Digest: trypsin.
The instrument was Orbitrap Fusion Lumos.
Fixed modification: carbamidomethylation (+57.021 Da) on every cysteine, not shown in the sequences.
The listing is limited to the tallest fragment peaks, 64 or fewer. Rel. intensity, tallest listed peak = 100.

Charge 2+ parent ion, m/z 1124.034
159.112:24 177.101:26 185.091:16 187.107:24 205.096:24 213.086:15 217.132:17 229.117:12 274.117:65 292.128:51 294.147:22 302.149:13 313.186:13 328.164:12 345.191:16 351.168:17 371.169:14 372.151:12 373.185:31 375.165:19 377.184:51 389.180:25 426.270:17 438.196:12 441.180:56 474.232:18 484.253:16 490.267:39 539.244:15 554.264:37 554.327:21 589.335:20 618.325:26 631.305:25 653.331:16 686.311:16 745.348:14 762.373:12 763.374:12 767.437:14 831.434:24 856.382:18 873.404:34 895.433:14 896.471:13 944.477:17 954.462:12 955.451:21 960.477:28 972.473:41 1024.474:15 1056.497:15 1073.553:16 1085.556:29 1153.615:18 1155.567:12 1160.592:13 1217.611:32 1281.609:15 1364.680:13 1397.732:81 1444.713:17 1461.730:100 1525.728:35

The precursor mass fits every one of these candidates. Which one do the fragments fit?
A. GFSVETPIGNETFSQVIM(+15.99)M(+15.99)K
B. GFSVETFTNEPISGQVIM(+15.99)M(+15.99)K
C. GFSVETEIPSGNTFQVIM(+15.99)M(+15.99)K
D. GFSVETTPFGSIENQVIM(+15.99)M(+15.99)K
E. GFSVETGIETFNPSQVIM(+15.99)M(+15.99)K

D
Tally of matched b and y ions: 7 for A, 6 for B, 7 for C, 11 for D and 6 for E.

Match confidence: very high
Fragment ions:
1461.730: y13-CH4SO
274.117: b3-H2O
441.180: y3
377.184: y3-CH4SO
292.128: b3
490.267: y4-CH4SO
554.264: y4
1525.728: y13
1217.611: y11-CH4SO
373.185: b4-H2O
960.477: y8-CH4SO
177.101: a2
631.305: internal PFGSIE
389.180: internal PFGS
205.096: b2
831.434: y7-CH4SO
294.147: y2
589.335: y5-CH4SO
653.331: y5
1073.553: y9-CH4SO
1024.474: y8
1281.609: y11
895.433: y7
1364.680: y12-CH4SO
302.149: internal PFG
1160.592: y10-CH4SO
763.374: y13^2
372.151: internal ENQ